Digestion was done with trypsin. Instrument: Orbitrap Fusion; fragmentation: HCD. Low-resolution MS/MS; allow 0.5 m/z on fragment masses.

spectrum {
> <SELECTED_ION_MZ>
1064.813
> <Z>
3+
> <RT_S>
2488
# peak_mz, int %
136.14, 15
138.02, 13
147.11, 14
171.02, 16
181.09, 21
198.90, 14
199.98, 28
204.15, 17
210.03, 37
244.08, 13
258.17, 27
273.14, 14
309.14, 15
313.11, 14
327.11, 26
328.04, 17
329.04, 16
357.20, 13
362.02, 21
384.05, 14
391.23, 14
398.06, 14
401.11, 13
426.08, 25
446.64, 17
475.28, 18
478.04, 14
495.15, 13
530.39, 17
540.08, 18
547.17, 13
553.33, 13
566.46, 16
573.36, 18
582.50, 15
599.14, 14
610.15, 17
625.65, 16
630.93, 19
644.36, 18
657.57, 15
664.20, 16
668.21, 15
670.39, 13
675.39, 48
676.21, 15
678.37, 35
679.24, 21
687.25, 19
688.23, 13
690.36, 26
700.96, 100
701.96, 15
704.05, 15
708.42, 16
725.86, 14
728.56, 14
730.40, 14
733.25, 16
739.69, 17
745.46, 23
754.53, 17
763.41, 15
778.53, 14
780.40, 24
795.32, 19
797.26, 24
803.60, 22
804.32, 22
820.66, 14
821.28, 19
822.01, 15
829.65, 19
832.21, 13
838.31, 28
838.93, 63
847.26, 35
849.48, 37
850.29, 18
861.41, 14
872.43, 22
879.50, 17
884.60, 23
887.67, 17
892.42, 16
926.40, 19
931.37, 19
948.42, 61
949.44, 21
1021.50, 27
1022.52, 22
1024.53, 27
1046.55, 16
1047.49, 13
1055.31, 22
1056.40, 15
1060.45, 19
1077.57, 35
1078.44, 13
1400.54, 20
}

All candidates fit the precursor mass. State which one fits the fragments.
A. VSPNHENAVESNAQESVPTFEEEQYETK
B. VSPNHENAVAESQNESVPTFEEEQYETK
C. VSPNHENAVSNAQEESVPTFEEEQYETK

A - VSPNHENAVESNAQESVPTFEEEQYETK. Matched b and y ions stand at 19 for A, 17 for B and 17 for C.

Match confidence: 99%
Interpreted peaks: y11++ at 700.96, b9 at 948.42, b13++ at 675.39, b8 at 849.48, b16++ at 847.26, b10 at 1077.57, y6 at 797.26, y8 at 1055.31, b9 isotope at 949.44, y11 at 1400.54, b9-NH3 at 931.37, y7 at 926.40, b10-NH3 or b20-H2O++ at 1060.45, y4 at 540.08, b8 isotope at 850.29, b6 at 664.20, y5 at 668.21, Y immonium at 136.14, y8 isotope at 1056.40, b4 at 398.06, y1 at 147.11, b10 isotope at 1078.44